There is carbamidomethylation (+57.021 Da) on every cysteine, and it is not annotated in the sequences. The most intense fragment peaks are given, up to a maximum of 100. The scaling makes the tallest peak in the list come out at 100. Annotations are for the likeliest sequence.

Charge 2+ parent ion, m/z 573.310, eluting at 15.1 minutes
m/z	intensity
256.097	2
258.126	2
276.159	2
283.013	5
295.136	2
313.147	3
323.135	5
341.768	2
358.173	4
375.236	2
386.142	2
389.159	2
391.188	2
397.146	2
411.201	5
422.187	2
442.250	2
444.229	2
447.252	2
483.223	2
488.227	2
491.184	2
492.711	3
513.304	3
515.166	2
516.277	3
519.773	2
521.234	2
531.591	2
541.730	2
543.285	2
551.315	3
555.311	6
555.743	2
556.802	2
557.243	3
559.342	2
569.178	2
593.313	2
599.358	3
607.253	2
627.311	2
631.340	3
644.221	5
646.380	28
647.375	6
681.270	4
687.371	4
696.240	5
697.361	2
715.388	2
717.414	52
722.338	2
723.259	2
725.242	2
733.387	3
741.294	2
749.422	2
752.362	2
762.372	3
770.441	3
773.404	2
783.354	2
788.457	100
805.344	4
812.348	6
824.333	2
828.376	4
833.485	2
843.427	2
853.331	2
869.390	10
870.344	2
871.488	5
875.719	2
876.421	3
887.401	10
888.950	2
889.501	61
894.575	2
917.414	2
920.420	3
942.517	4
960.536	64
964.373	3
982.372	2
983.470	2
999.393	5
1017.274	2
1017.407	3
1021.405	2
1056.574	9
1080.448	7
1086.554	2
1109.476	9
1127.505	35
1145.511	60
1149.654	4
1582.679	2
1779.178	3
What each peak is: y2 276.16 | b4 358.17 | b5-H2O 411.20 | b6-NH3 483.22 | y5 559.34 | y6 646.38 | y7 717.41 | y8-H2O 770.44 | y8 788.46 | y9-H2O 871.49 | y9 889.50 | y10-H2O 942.52 | y10 960.54 | y11-H2O 1056.57
Match: ANATAASLGIEK (99%)
Explained intensity: 50% | Neutral mass: 1144.605 Da | Peptide ends: one end was not made by the enzyme | Order not shown by the fragments: A1-N2, L8-I10, E11-K12

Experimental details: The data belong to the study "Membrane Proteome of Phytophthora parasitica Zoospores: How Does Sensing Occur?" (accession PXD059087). The sample was sourced from Phytophthora nicotianae. Sample details: material: zoospore cell body membrane fraction; time: zoospore stage; medium: V8 liquid medium, then 2% water agar for 7 days, zoospores released in water; extract: membrane-enriched (Mem-PER), SDS-PAGE gel band in-gel tryptic digest. The protein sample was treated with trypsin for digestion. The instrument was timsTOF Pro.